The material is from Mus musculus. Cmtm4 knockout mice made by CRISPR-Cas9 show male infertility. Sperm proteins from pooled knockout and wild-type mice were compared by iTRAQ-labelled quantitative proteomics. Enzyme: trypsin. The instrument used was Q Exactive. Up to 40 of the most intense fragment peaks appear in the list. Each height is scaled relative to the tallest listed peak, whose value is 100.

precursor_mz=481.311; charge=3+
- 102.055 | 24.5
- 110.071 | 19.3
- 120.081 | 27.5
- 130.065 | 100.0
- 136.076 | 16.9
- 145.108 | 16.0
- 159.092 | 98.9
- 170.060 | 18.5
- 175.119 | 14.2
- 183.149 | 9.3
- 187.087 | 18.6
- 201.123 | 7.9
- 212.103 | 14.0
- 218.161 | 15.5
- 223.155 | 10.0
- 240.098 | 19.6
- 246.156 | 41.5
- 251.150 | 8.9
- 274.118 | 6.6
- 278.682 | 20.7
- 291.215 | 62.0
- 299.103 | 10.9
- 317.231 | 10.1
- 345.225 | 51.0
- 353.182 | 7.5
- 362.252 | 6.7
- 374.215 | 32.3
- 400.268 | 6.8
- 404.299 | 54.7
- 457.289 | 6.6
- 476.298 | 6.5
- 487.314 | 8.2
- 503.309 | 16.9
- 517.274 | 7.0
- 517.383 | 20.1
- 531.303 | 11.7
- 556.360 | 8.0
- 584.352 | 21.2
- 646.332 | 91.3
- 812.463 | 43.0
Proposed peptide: [iTRAQ4plex]-TQPILDILLK[iTRAQ4plex] (70%); [iTRAQ4plex]-TQPIVEILLK[iTRAQ4plex] (25%)
Measured neutral mass: 1440.911 Da
Fragment assignments for the leading candidate: {"y1": 291.215, "y2": 404.299, "b6": 812.463, "b1": 246.156, "b2": 374.215, "b4": 584.352, "y3": 517.383, "tag ion": 145.108, "a1": 218.161, "a4": 556.360}